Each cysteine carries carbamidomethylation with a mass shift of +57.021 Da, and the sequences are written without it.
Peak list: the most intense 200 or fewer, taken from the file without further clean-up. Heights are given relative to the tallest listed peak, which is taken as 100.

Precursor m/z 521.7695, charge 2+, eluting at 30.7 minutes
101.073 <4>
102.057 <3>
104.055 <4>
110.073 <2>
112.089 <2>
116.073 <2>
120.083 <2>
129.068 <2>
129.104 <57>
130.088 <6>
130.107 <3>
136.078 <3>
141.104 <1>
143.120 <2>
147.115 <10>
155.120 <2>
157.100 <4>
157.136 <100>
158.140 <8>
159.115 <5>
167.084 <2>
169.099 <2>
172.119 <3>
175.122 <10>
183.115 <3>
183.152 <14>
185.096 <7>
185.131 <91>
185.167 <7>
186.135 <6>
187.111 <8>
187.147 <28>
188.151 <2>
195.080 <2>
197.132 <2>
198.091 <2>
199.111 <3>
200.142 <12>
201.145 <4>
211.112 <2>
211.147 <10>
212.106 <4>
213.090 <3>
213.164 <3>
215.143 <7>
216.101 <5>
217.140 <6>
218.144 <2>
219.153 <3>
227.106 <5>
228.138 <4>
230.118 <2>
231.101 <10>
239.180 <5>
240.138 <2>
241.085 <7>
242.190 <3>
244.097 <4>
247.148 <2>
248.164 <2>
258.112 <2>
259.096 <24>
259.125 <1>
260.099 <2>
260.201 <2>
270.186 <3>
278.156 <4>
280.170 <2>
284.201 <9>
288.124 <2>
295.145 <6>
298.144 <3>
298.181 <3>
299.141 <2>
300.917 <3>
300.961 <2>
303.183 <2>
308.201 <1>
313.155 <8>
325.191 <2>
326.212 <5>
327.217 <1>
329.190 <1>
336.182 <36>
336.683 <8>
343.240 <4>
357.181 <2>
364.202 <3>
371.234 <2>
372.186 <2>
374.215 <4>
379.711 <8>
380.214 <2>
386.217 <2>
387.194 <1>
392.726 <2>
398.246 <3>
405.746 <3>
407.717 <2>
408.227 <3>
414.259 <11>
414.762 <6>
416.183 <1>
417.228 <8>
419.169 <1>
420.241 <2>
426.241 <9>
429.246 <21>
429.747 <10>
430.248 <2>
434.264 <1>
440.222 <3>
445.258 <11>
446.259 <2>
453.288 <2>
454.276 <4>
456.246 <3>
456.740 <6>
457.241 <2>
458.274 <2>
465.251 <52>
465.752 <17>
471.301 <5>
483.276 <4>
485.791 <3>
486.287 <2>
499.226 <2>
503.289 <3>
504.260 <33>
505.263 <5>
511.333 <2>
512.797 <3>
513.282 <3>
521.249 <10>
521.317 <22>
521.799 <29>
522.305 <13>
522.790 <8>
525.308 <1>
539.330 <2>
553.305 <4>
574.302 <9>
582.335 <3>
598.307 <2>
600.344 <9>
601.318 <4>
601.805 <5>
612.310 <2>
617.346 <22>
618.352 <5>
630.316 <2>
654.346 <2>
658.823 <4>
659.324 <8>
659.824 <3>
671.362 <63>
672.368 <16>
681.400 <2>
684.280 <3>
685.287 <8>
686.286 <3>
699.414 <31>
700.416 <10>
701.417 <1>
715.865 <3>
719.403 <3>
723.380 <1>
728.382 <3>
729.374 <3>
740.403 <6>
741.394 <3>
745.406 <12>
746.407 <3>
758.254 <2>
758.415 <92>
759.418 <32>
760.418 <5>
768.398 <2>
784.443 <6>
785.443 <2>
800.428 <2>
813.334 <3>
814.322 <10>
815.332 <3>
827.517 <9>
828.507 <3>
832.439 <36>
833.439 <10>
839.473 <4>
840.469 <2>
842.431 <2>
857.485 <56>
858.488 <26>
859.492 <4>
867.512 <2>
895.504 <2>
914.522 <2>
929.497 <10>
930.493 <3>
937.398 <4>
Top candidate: EELPEAAQR (0.90)
Modifications: none
Molecular formula: C43H71N13O17
Error: +14.7 ppm
Share of listed intensity explained: 14%
Bond coverage: 6 of 8
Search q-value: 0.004
Observed mass: 1041.524 Da
Termini: one end was not made by the enzyme
Annotated peaks: 101.073 (immonium Q); 102.057 (a1); 112.089 (immonium R-NH3); 175.122 (y1); 231.101 (a2); 241.085 (b2-H2O); 259.096 (b2); 260.099 (b2 M+1); 303.183 (y2); 336.182 (y6(2+)); 336.683 (y6(2+) M+1); 372.186 (b3); 392.726 (y7(2+)); 445.258 (y4); 446.259 (y4 M+1); 574.302 (y5); 671.362 (y6); 672.368 (y6 M+1); 784.443 (y7); 785.443 (y7 M+1)

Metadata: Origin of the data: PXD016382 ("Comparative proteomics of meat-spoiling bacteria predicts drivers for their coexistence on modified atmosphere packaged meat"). The sample: material: bacterial cells; medium: meat simulation medium; time: exponential growth phase. The protease here was trypsin. Instrument and fragmentation method: Q Exactive HF-X, HCD.